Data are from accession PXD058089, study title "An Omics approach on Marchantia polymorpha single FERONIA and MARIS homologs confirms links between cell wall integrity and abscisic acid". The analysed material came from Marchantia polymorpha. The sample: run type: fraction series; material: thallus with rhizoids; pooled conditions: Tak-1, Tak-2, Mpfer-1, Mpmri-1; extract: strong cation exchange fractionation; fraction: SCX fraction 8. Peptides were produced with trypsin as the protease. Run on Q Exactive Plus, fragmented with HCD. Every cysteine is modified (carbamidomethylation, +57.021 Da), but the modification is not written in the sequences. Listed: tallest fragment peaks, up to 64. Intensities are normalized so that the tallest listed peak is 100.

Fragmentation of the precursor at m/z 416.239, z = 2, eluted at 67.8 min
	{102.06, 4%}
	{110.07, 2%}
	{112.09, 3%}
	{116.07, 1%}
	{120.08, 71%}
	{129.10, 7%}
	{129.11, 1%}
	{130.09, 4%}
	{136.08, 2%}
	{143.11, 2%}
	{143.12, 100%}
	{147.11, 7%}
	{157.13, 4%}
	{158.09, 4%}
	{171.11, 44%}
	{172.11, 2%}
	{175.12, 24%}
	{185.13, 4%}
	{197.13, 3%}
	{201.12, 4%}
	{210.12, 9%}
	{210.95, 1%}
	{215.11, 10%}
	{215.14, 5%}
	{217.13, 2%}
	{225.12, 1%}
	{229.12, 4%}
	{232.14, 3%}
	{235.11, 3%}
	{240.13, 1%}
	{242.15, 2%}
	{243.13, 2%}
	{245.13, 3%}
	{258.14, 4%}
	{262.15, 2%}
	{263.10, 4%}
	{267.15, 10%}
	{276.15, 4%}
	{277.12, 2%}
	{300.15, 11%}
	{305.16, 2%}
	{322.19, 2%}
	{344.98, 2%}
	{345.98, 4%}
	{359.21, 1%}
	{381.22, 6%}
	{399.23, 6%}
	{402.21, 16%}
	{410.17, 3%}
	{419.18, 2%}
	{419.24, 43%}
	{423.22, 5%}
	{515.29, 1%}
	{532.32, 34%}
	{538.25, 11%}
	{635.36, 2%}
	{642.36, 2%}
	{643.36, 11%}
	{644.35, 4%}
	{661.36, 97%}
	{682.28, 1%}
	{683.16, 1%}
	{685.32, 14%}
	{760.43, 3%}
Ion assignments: 102.06 imm. E; 112.09 imm. R-NH3; 120.08 imm. F; 143.12 a2; 158.09 y1-NH3; 171.11 b2; 175.12 y1; 201.12 internal VE-CO; 215.14 internal EL-CO; 217.13 internal PF-CO; 225.12 internal EL-H2O; 229.12 internal VE; 243.13 internal EL; 245.13 internal PF; 300.15 b3; 305.16 y2-NH3; 322.19 y2; 402.21 y3-NH3; 419.24 y3; 515.29 y4-NH3; 532.32 y4; 643.36 y5-H2O; 661.36 y5; 760.43 y6
Best hit: AVELPFR
ID confidence: 99%
Modifications: none
Formula: C39H62N10O10
Monoisotopic mass: 830.4650 Da
Bond coverage: 6 of 6
Order not fixed by the main ion series: none